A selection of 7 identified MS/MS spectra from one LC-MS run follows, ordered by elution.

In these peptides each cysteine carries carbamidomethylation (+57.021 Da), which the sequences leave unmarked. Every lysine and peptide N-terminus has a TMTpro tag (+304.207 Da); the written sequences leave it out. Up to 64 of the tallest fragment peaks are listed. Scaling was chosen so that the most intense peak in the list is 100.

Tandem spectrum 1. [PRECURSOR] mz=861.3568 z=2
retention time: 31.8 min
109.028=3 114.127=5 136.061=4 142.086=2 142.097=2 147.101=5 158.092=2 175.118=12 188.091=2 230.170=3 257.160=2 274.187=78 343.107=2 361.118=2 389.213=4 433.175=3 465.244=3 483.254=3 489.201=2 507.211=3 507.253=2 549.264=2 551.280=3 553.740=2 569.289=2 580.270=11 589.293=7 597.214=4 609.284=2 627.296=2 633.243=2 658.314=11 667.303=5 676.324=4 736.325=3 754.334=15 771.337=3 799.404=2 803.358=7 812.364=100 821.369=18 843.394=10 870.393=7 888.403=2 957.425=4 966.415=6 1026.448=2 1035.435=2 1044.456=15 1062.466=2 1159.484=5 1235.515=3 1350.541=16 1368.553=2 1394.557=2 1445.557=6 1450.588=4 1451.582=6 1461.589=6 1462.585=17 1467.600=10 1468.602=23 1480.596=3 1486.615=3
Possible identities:
1. CDSSPDS[+79.9663]AEDVR (98%)
Matched peaks:
109.028=3 [?] 114.127=5 [?] 136.061=4 [?] 142.086=2 [?] 142.097=2 [?] 147.101=5 [?] 158.092=2 [y1-NH3] 175.118=12 [y1] 188.091=2 [?] 230.170=3 [?] 257.160=2 [y2-NH3] 274.187=78 [y2] 343.107=2 [?] 361.118=2 [?] 389.213=4 [y3] 433.175=3 [?] 465.244=3 [b1] 483.254=3 [?] 489.201=2 [?] 507.211=3 [?] 507.253=2 [?] 549.264=2 [?] 551.280=3 [?] 553.740=2 [?] 569.289=2 [?] 580.270=11 [b2] 589.293=7 [y5] 597.214=4 [?] 609.284=2 [?] 627.296=2 [?] 633.243=2 [?] 658.314=11 [y6-H3PO4] 667.303=5 [b3] 676.324=4 [?] 736.325=3 [b4-H2O] 754.334=15 [b4] 771.337=3 [?] 799.404=2 [?] 803.358=7 [?] 812.364=100 [p-H3PO4 2+] 821.369=18 [?] 843.394=10 [?] 870.393=7 [y8-H3PO4] 888.403=2 [?] 957.425=4 [y9-H3PO4] 966.415=6 [b6] 1026.448=2 [?] 1035.435=2 [b7-H3PO4] 1044.456=15 [y10-H3PO4] 1062.466=2 [?] 1159.484=5 [y11-H3PO4] 1235.515=3 [b9-H3PO4] 1350.541=16 [b10-H3PO4] 1368.553=2 [?] 1394.557=2 [?] 1445.557=6 [?] 1450.588=4 [?] 1451.582=6 [?] 1461.589=6 [?] 1462.585=17 [?] 1467.600=10 [?] 1468.602=23 [?] 1480.596=3 [?] 1486.615=3 [?]

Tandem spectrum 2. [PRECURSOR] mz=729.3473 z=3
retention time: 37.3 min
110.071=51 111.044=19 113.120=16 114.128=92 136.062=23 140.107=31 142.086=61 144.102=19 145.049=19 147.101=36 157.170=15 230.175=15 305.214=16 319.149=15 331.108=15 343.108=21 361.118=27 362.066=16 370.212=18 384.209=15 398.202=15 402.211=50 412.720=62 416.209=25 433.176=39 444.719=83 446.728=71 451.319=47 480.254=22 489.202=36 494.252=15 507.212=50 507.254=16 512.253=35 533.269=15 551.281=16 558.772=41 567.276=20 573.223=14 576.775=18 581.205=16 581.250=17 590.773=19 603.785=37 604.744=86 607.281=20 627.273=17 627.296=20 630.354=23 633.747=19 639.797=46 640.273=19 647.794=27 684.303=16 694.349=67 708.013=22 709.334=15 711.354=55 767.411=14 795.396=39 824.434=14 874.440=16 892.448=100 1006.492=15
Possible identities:
1. M[+15.9949]QNHGYENPTY[+79.9663]K (99%)
Matched peaks:
110.071=51 [imm. H] 111.044=19 [?] 113.120=16 [?] 114.128=92 [?] 136.062=23 [?] 140.107=31 [?] 142.086=61 [?] 144.102=19 [?] 145.049=19 [?] 147.101=36 [?] 157.170=15 [?] 230.175=15 [?] 305.214=16 [intact tag] 319.149=15 [?] 331.108=15 [?] 343.108=21 [?] 361.118=27 [?] 362.066=16 [?] 370.212=18 [?] 384.209=15 [?] 398.202=15 [y3 2+] 402.211=50 [?] 412.720=62 [?] 416.209=25 [b4 2+] 433.176=39 [?] 444.719=83 [b5 2+] 446.728=71 [y4 2+] 451.319=47 [y1] 480.254=22 [?] 489.202=36 [?] 494.252=15 [?] 507.212=50 [?] 507.254=16 [?] 512.253=35 [?] 533.269=15 [?] 551.281=16 [?] 558.772=41 [?] 567.276=20 [?] 573.223=14 [?] 576.775=18 [?] 581.205=16 [?] 581.250=17 [?] 590.773=19 [b7 2+] 603.785=37 [?] 604.744=86 [?] 607.281=20 [?] 627.273=17 [?] 627.296=20 [?] 630.354=23 [b3-CH4SO] 633.747=19 [?] 639.797=46 [?] 640.273=19 [?] 647.794=27 [b8 2+] 684.303=16 [?] 694.349=67 [b3] 708.013=22 [p-CH4SO 3+] 709.334=15 [?] 711.354=55 [?] 767.411=14 [b4-CH4SO] 795.396=39 [y3] 824.434=14 [b5-CH4SO] 874.440=16 [y4-H2O] 892.448=100 [y4] 1006.492=15 [y5]

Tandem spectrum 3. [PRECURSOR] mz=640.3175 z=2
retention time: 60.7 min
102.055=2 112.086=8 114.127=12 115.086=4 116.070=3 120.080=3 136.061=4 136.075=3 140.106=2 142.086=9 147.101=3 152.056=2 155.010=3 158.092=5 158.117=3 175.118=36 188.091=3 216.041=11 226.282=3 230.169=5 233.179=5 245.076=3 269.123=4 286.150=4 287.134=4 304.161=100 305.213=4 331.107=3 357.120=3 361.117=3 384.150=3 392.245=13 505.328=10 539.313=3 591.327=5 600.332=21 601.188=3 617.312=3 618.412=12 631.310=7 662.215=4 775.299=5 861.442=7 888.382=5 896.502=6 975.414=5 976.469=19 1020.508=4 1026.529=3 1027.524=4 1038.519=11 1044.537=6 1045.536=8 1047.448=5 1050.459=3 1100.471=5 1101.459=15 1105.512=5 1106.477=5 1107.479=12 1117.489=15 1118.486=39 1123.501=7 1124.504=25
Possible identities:
1. SILY[+79.9663]DER (99%)
Matched peaks:
102.055=2 [imm. E] 112.086=8 [imm. R-NH3] 114.127=12 [?] 115.086=4 [?] 116.070=3 [?] 120.080=3 [?] 136.061=4 [?] 136.075=3 [imm. Y] 140.106=2 [?] 142.086=9 [?] 147.101=3 [?] 152.056=2 [?] 155.010=3 [?] 158.092=5 [y1-NH3] 158.117=3 [?] 175.118=36 [y1] 188.091=3 [?] 216.041=11 [imm. Y(ph)] 226.282=3 [?] 230.169=5 [?] 233.179=5 [?] 245.076=3 [int. DE] 269.123=4 [?] 286.150=4 [y2-H2O] 287.134=4 [y2-NH3] 304.161=100 [y2] 305.213=4 [intact tag] 331.107=3 [?] 357.120=3 [int. LY[+79.9663]] 361.117=3 [?] 384.150=3 [?] 392.245=13 [b1] 505.328=10 [b2] 539.313=3 [?] 591.327=5 [p-H3PO4 2+] 600.332=21 [?] 601.188=3 [int. LY[+79.9663]DE] 617.312=3 [?] 618.412=12 [b3] 631.310=7 [p-H2O 2+] 662.215=4 [y4] 775.299=5 [y5] 861.442=7 [b4] 888.382=5 [y6] 896.502=6 [?] 975.414=5 [?] 976.469=19 [b5] 1020.508=4 [?] 1026.529=3 [?] 1027.524=4 [?] 1038.519=11 [?] 1044.537=6 [?] 1045.536=8 [?] 1047.448=5 [?] 1050.459=3 [?] 1100.471=5 [?] 1101.459=15 [?] 1105.512=5 [b6] 1106.477=5 [?] 1107.479=12 [?] 1117.489=15 [?] 1118.486=39 [?] 1123.501=7 [?] 1124.504=25 [?]

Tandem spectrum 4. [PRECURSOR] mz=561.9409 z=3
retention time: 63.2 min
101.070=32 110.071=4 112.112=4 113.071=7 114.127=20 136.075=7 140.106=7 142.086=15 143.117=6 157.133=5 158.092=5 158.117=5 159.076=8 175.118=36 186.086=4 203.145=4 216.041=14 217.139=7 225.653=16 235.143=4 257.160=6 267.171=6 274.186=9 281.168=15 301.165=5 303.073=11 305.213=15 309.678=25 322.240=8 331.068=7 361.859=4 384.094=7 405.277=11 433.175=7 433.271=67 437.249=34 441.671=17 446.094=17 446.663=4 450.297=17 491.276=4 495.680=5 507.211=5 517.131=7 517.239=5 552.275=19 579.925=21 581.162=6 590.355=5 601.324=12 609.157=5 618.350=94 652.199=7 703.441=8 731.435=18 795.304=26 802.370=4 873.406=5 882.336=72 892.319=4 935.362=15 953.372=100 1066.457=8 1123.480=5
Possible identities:
1. QQGLASY[+79.9663]DYVR (99%)
Matched peaks:
101.070=32 [imm. Q] 110.071=4 [?] 112.112=4 [?] 113.071=7 [?] 114.127=20 [?] 136.075=7 [imm. Y] 140.106=7 [?] 142.086=15 [?] 143.117=6 [?] 157.133=5 [?] 158.092=5 [y1-NH3] 158.117=5 [?] 159.076=8 [int. AS] 175.118=36 [y1] 186.086=4 [int. QG] 203.145=4 [?] 216.041=14 [imm. Y(ph)] 217.139=7 [?] 225.653=16 [?] 235.143=4 [?] 257.160=6 [y2-NH3] 267.171=6 [?] 274.186=9 [y2] 281.168=15 [?] 301.165=5 [?] 303.073=11 [int. SY[+79.9663]-CO] 305.213=15 [intact tag] 309.678=25 [?] 322.240=8 [?] 331.068=7 [int. SY[+79.9663]] 361.859=4 [?] 384.094=7 [?] 405.277=11 [a1] 433.175=7 [?] 433.271=67 [b1] 437.249=34 [y3] 441.671=17 [y6 2+] 446.094=17 [int. SY[+79.9663]D] 446.663=4 [?] 450.297=17 [?] 491.276=4 [?] 495.680=5 [?] 507.211=5 [?] 517.131=7 [int. ASY[+79.9663]D] 517.239=5 [?] 552.275=19 [y4] 579.925=21 [?] 581.162=6 [?] 590.355=5 [a3] 601.324=12 [b3-NH3] 609.157=5 [int. SY[+79.9663]DY] 618.350=94 [b3] 652.199=7 [?] 703.441=8 [a4] 731.435=18 [b4] 795.304=26 [y5] 802.370=4 [?] 873.406=5 [?] 882.336=72 [y6] 892.319=4 [?] 935.362=15 [y7-H2O] 953.372=100 [y7] 1066.457=8 [y8] 1123.480=5 [y9]

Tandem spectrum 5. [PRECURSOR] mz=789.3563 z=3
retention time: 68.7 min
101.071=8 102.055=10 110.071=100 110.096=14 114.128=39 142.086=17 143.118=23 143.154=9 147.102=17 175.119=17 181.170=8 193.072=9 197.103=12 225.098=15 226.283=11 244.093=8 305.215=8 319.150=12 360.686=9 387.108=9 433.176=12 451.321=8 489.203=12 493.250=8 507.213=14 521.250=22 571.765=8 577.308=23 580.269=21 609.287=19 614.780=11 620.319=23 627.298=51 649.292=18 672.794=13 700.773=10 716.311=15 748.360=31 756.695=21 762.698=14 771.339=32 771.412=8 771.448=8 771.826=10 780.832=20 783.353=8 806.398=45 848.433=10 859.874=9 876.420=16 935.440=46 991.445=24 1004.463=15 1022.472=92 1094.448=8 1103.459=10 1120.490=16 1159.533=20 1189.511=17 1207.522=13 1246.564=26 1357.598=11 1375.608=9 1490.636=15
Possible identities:
1. Y[+79.9663]TVQDESHSEWVSCVR (99%)
Matched peaks:
101.071=8 [imm. Q] 102.055=10 [imm. E] 110.071=100 [imm. H] 110.096=14 [?] 114.128=39 [?] 142.086=17 [?] 143.118=23 [?] 143.154=9 [?] 147.102=17 [?] 175.119=17 [y1] 181.170=8 [?] 193.072=9 [?] 197.103=12 [int. SH-CO] 225.098=15 [int. SH] 226.283=11 [?] 244.093=8 [int. QD] 305.215=8 [intact tag] 319.150=12 [?] 360.686=9 [?] 387.108=9 [?] 433.176=12 [?] 451.321=8 [?] 489.203=12 [?] 493.250=8 [?] 507.213=14 [?] 521.250=22 [y4] 571.765=8 [?] 577.308=23 [?] 580.269=21 [y9 2+] 609.287=19 [?] 614.780=11 [y10-H2O 2+] 620.319=23 [y5] 627.298=51 [?] 649.292=18 [b2] 672.794=13 [b8 2+] 700.773=10 [?] 716.311=15 [b9 2+] 748.360=31 [b3] 756.695=21 [p-H3PO4 3+] 762.698=14 [?] 771.339=32 [?] 771.412=8 [?] 771.448=8 [?] 771.826=10 [b10-H2O 2+] 780.832=20 [b10 2+] 783.353=8 [p-H2O 3+] 806.398=45 [y6] 848.433=10 [?] 859.874=9 [?] 876.420=16 [b4] 935.440=46 [y7] 991.445=24 [b5] 1004.463=15 [y8-H2O] 1022.472=92 [y8] 1094.448=8 [?] 1103.459=10 [b6-NH3] 1120.490=16 [b6] 1159.533=20 [y9] 1189.511=17 [b7-H2O] 1207.522=13 [b7] 1246.564=26 [y10] 1357.598=11 [y11-H2O] 1375.608=9 [y11] 1490.636=15 [y12]

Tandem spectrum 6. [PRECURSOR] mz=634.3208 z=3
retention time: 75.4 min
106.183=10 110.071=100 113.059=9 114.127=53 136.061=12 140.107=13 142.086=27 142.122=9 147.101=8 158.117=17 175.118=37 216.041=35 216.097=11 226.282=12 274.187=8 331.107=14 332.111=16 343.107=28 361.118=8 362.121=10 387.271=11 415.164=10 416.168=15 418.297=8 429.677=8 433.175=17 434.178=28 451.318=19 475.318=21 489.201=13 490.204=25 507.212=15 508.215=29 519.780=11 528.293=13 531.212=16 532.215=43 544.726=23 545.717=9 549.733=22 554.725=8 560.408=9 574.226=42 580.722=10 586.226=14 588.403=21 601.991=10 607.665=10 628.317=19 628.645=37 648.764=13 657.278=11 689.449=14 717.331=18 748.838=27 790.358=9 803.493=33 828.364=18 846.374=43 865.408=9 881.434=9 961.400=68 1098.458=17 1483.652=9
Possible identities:
1. IGITNHDEY[+79.9663]SLVR (99%)
Matched peaks:
106.183=10 [?] 110.071=100 [imm. H] 113.059=9 [?] 114.127=53 [?] 136.061=12 [?] 140.107=13 [?] 142.086=27 [?] 142.122=9 [?] 147.101=8 [?] 158.117=17 [?] 175.118=37 [y1] 216.041=35 [imm. Y(ph)] 216.097=11 [int. TN] 226.282=12 [?] 274.187=8 [y2] 331.107=14 [?] 332.111=16 [?] 343.107=28 [?] 361.118=8 [?] 362.121=10 [?] 387.271=11 [y3] 415.164=10 [?] 416.168=15 [?] 418.297=8 [b1] 429.677=8 [?] 433.175=17 [?] 434.178=28 [?] 451.318=19 [?] 475.318=21 [b2] 489.201=13 [?] 490.204=25 [?] 507.212=15 [?] 508.215=29 [?] 519.780=11 [b7-NH3 2+] 528.293=13 [b7 2+] 531.212=16 [?] 532.215=43 [?] 544.726=23 [?] 545.717=9 [?] 549.733=22 [y8 2+] 554.725=8 [?] 560.408=9 [a3] 574.226=42 [?] 580.722=10 [?] 586.226=14 [?] 588.403=21 [b3] 601.991=10 [?] 607.665=10 [?] 628.317=19 [p-H2O 3+] 628.645=37 [p-NH3 3+] 648.764=13 [y10-NH3 2+] 657.278=11 [y10 2+] 689.449=14 [b4] 717.331=18 [y5] 748.838=27 [b10-H2O 2+] 790.358=9 [?] 803.493=33 [b5] 828.364=18 [y6-H2O] 846.374=43 [y6] 865.408=9 [?] 881.434=9 [?] 961.400=68 [y7] 1098.458=17 [y8] 1483.652=9 [y12]

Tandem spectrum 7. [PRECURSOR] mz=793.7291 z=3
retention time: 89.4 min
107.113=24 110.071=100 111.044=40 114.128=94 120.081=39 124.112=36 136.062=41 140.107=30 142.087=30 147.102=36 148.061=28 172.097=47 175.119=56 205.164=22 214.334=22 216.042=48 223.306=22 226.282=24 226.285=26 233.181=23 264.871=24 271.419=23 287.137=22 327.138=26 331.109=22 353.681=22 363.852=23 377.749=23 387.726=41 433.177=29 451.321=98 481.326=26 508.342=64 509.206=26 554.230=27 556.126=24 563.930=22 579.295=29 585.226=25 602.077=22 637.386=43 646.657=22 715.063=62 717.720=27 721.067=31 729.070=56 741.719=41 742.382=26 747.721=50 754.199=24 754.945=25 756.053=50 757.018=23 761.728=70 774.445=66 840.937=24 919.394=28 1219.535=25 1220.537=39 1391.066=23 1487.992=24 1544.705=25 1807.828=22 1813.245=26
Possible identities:
1. DNNGSY[+79.9663]ALCLLHEGK (90%)
Matched peaks:
107.113=24 [?] 110.071=100 [imm. H] 111.044=40 [?] 114.128=94 [?] 120.081=39 [?] 124.112=36 [?] 136.062=41 [?] 140.107=30 [?] 142.087=30 [?] 147.102=36 [?] 148.061=28 [?] 172.097=47 [?] 175.119=56 [?] 205.164=22 [?] 214.334=22 [?] 216.042=48 [imm. Y(ph)] 223.306=22 [?] 226.282=24 [?] 226.285=26 [?] 233.181=23 [?] 264.871=24 [?] 271.419=23 [?] 287.137=22 [?] 327.138=26 [?] 331.109=22 [?] 353.681=22 [?] 363.852=23 [?] 377.749=23 [?] 387.726=41 [y4 2+] 433.177=29 [?] 451.321=98 [y1] 481.326=26 [?] 508.342=64 [y2] 509.206=26 [?] 554.230=27 [?] 556.126=24 [?] 563.930=22 [?] 579.295=29 [?] 585.226=25 [?] 602.077=22 [?] 637.386=43 [y3] 646.657=22 [?] 715.063=62 [?] 717.720=27 [?] 721.067=31 [?] 729.070=56 [?] 741.719=41 [?] 742.382=26 [?] 747.721=50 [?] 754.199=24 [?] 754.945=25 [?] 756.053=50 [?] 757.018=23 [?] 761.728=70 [?] 774.445=66 [y4] 840.937=24 [?] 919.394=28 [?] 1219.535=25 [b8] 1220.537=39 [?] 1391.066=23 [?] 1487.992=24 [?] 1544.705=25 [?] 1807.828=22 [?] 1813.245=26 [?]

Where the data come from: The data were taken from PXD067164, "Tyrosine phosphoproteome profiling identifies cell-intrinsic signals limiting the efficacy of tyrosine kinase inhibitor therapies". The sample was obtained from Homo sapiens. Recorded for this sample: material: cultured cancer cells; medium: RPMI-1640 with 10% FBS; extract: phosphotyrosine peptide immunoprecipitation then Fe-NTA enrichment. Enzyme used for proteolysis: trypsin. Mass spectrometer Orbitrap Exploris 480, fragmentation HCD.